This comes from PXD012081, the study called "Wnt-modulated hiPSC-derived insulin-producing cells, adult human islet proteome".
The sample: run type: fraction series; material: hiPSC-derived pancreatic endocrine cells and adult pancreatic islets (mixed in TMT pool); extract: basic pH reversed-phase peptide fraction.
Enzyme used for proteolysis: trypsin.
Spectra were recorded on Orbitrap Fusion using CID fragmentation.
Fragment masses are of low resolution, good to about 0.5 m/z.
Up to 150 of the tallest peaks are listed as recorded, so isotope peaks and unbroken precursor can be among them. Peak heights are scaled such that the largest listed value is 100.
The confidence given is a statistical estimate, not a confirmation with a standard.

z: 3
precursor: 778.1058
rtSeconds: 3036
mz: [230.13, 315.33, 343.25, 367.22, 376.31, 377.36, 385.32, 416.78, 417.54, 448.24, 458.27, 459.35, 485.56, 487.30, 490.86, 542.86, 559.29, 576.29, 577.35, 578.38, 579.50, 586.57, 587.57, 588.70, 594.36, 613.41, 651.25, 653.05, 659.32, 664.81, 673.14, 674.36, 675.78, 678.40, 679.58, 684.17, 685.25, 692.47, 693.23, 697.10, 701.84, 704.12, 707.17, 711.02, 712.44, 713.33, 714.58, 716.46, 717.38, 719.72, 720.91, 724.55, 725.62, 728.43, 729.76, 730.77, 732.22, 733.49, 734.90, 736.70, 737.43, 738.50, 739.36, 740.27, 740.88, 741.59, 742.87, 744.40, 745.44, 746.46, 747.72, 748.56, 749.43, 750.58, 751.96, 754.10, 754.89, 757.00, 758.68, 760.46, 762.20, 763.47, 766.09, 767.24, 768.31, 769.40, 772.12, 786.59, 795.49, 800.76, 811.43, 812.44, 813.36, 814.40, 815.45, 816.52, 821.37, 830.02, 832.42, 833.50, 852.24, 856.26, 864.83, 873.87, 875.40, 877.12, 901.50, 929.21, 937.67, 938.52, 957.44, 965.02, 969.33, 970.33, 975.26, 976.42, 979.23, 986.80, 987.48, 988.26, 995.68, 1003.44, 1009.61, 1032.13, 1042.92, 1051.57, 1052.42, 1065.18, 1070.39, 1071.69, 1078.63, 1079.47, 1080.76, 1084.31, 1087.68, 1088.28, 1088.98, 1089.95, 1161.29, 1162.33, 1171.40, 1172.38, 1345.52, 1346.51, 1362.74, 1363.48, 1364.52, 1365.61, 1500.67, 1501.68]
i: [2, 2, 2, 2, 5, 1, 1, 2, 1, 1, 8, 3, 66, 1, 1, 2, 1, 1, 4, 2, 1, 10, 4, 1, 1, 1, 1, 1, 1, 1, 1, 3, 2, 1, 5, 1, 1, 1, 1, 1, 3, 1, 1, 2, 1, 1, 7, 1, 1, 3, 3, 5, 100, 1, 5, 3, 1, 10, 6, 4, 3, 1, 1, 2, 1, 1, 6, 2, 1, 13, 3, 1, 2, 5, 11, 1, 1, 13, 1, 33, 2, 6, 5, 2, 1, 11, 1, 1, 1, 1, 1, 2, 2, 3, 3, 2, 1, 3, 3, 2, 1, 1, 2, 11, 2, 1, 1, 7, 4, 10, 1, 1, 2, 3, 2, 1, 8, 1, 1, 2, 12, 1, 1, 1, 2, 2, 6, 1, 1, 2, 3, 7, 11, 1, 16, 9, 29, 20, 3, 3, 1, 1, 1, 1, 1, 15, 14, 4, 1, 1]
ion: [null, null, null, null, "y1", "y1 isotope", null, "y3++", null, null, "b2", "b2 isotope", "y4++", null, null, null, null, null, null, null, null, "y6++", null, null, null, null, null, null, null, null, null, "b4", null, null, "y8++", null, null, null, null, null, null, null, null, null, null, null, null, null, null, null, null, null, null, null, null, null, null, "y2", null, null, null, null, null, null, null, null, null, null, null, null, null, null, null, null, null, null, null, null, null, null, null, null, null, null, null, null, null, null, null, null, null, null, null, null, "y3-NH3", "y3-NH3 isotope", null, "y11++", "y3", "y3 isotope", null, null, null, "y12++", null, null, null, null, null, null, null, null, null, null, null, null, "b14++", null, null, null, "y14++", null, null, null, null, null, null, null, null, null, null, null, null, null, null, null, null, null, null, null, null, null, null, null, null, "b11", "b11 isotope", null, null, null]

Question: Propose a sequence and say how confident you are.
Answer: (tmt)-IDESSLTGESDHVK(tmt)K(tmt)
ID confidence: 99%

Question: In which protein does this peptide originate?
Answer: Plasma membrane calcium-transporting ATPase 4 (ATP2B4, P23634), residues 234 to 248 (shared; other genes: 1).